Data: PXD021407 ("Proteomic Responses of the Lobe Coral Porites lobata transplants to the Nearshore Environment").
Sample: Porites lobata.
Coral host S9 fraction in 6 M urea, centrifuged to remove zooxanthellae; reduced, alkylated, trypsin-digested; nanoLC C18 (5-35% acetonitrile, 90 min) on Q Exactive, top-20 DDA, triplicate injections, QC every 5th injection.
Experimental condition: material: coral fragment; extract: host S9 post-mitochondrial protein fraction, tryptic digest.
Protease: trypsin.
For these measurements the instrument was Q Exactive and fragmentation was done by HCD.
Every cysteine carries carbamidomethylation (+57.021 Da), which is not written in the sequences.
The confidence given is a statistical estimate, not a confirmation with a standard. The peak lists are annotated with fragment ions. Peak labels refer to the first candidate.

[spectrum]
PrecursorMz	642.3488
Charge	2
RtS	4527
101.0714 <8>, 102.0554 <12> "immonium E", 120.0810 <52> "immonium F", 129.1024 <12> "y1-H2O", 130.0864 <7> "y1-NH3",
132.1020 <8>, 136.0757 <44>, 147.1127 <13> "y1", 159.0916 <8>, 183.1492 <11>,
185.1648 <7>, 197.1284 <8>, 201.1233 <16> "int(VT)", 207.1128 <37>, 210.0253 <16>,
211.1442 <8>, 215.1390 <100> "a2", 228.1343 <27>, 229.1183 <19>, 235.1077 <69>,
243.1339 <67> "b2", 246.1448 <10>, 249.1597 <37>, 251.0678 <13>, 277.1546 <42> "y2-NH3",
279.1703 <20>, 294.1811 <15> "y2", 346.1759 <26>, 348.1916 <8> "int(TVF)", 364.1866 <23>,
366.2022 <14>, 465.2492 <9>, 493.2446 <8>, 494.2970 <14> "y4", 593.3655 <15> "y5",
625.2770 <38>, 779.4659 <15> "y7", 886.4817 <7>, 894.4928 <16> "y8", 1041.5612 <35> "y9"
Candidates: {"LEFDSVVTVFK": 0.99}
PTMs: none
Mass error: +1.7 ppm
Explained intensity: 48%
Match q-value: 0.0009
Protein's organism: Porites lobata
Residues whose order the peaks leave open: L1-E2, S5-V6, T8-V9